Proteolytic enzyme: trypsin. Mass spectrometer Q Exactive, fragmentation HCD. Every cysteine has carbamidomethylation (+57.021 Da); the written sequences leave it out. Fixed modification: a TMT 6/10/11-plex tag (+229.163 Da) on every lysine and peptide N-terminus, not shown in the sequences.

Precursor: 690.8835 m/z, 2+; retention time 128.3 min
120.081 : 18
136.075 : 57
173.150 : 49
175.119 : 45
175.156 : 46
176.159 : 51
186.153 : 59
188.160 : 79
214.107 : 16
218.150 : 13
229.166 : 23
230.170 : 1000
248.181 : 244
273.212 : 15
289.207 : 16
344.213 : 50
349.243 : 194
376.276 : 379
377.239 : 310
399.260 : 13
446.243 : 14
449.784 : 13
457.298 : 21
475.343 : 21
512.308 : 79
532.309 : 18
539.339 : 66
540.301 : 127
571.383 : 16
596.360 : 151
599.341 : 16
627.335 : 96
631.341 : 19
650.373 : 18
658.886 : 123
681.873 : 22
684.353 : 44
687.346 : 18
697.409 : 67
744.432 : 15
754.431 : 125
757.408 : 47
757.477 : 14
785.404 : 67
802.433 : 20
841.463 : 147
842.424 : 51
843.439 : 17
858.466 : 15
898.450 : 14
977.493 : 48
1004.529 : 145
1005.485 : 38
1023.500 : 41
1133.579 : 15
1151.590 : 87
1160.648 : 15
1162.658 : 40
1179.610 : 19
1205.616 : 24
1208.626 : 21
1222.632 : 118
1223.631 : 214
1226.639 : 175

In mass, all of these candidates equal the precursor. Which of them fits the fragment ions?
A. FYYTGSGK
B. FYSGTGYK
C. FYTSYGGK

Answer: B (FYSGTGYK).

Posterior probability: 0.99
Identified fragments: {"376.276": "y1", "539.339": "y2", "596.360": "y3", "697.409": "y4", "754.431": "y5", "841.463": "y6", "1004.529": "y7", "377.239": "b1", "540.301": "b2", "627.335": "b3", "684.353": "b4", "785.404": "b5", "842.424": "b6", "1005.485": "b7", "349.243": "a1", "512.308": "a2", "599.341": "a3", "757.408": "a5", "977.493": "a7", "681.873": "precursor-H2O^2", "120.081": "immonium F", "136.075": "immonium Y", "230.170": "intact tag"}